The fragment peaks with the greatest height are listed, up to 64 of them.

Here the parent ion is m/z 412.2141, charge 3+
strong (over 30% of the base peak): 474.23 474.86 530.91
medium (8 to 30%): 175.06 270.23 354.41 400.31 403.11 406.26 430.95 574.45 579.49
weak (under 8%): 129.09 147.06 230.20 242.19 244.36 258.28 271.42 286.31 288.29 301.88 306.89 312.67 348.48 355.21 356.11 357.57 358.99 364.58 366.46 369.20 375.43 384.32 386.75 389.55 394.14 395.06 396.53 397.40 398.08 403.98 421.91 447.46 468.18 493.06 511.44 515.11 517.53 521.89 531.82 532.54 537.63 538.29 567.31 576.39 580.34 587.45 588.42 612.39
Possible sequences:
1) SSISEEDIAKR (99%)
Elemental formula: C50H87N15O21
Calculated monoisotopic mass: 1233.6201 Da
Bond coverage: 5 of 10
Order not fixed by the main ion series: D7-R11
Assignments:
147.06 a2
175.06 y1 or b2
270.23 b3-H2O
288.29 b3
301.88 y5(2+)
354.41 y9(3+)
406.26 precursor-H2O(3+)
430.95 y7(2+)
474.23 y8(2+)
530.91 y9(2+) or b10(2+)
574.45 y10(2+)

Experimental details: The study covers Bathymodiolus thermophilus and Bathymodiolus azoricus. Recorded for this sample: material: gill tissue. Proteins were cut into peptides with trypsin. Fragment tolerance: 0.5 m/z.